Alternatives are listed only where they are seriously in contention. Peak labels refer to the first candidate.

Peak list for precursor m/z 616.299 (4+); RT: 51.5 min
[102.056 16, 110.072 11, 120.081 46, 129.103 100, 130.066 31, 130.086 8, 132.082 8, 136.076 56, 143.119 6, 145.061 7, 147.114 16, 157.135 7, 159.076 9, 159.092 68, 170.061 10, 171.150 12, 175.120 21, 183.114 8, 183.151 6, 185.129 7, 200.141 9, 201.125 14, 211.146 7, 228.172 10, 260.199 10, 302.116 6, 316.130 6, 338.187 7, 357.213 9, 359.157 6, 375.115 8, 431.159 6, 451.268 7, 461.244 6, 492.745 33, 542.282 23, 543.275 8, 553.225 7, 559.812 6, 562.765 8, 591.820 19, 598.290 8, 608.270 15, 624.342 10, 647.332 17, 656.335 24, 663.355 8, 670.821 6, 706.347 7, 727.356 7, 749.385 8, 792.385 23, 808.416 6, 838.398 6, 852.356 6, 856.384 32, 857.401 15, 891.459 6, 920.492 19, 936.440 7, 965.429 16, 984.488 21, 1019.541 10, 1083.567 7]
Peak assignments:
175.120  y(1) +R
338.187  y(2) +Y
451.268  y(3) +I
598.290  y(4) +M(ox)
727.356  y(5) +E
856.384  y(6) +E
984.488  y(7) +K
492.745  y(7)++
1083.567  y(8) +V
542.282  y(8)++
591.820  y(9)++ +V
656.335  y(10)++ +E
749.385  y(11)++ +W
936.440  y(15)++
357.213  b(3) +IKD
706.347  b(6) +SFN(deam)
965.429  b(9) +GSD
663.355  y(5)-CH4SO
838.398  y(6)-H2O
920.492  y(7)-CH4SO
624.342  y(10)-CH4SO++
647.332  y(10)-H2O++
145.061  int(GS)
228.172  int(VK)
302.116  int(DW)
316.130  int(WE)
375.115  int(N(deam)GSD)
431.159  int(DWE)
102.056  imm. E
120.081  imm. F
136.076  imm. Y
159.092  imm. W
Assignment: IKDSFN(deam)GSDWEVVKEEM(ox)IYR
Chance of being right: 0.98
Calculated monoisotopic mass: 2461.1471 Da | Share of listed intensity explained: 57% | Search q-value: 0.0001 | Protein: Small ribosomal subunit protein mS42 (RSM26, P47141) | Position in protein: 123-142 | Stretches of unproven order: I1-D3, S4-F5, G7-D9

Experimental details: Derived from Saccharomyces cerevisiae. Conditions of this sample: material: mitochondria; genotype: fmp40 deletion; method: Orbitrap Exploris 480, DDA positive mode. Digest: trypsin. Fragmentation method: HCD.